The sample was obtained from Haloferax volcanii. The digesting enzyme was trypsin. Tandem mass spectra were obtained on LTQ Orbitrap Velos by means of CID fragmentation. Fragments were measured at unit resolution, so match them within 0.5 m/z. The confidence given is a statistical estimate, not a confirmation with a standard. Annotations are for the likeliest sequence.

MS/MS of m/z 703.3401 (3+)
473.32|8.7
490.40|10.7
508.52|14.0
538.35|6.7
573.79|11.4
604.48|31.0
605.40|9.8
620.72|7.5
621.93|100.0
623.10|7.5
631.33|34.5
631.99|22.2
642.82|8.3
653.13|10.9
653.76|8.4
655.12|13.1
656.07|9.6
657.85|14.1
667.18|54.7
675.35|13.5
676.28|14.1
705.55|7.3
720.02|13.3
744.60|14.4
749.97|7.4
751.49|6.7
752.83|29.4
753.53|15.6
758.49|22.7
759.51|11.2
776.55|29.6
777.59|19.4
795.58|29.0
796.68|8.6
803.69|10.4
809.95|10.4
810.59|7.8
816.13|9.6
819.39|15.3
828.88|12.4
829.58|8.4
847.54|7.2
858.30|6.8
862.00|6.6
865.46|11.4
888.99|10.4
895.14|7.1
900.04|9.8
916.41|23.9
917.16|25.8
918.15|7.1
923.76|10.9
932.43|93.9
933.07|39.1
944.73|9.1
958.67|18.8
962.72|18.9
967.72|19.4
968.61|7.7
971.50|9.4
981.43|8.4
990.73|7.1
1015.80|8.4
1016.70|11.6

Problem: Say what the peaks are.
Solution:
- y4, 490.40
- b9 2+, 508.52
- y10-H2O 2+, 538.35
- y5, 604.48
- y5 isotope, 605.40
- b11 2+, 631.33
- b12 2+, 667.18
- y6, 705.55
- y7-H2O, 758.49
- y7, 776.55
- b7, 795.58
- b7 isotope, 796.68
- b15 2+, 809.95
- y8-H2O, 829.58
- y8, 847.54
- b17 2+, 917.16
- b8, 958.67
- b18 2+ or y18-H2O 2+, 967.72

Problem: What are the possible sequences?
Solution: RPLEEAVYGMDAATNDVTR [secure]

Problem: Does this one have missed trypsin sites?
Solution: None present.

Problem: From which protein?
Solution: S1 RNA-binding domain-containing protein (GOC85_18150, A0A847TTV7), residues 432 to 450 (not unique: other genes encoding it, 3).